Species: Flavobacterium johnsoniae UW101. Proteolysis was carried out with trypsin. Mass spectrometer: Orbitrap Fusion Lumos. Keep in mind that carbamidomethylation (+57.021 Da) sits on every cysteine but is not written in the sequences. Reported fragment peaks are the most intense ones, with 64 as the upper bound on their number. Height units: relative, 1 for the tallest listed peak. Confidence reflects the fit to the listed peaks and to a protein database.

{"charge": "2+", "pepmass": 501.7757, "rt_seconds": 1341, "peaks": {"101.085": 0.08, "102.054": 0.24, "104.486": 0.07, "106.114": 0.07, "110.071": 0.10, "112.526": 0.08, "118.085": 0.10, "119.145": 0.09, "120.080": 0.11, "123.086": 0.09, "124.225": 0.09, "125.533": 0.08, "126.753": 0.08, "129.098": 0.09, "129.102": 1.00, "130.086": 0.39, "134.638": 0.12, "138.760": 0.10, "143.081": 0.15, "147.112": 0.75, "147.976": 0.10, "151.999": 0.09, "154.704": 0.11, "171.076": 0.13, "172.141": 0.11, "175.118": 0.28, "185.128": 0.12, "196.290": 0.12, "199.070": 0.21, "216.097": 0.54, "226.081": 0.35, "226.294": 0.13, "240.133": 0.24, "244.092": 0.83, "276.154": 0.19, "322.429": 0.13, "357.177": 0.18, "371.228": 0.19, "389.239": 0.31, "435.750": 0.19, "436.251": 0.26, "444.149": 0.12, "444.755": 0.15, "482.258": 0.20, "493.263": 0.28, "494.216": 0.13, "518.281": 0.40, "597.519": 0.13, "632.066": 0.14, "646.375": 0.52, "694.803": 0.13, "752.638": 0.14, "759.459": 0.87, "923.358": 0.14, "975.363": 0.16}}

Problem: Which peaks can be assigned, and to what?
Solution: 147.11: y1 | 276.15: y2 | 389.24: y3 | 518.28: y4 | 646.38: y5 | 759.46: y6 | 444.76: y7++ | 244.09: b2 | 357.18: b3 | 129.10: y1-H2O | 130.09: y1-NH3 | 371.23: y3-H2O | 435.75: y7-H2O++ | 226.08: b2-H2O | 216.10: a2 | 493.26: parent-NH3++ | 102.05: Imm-E

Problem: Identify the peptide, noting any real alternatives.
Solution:
1) NEIKELEK (99%)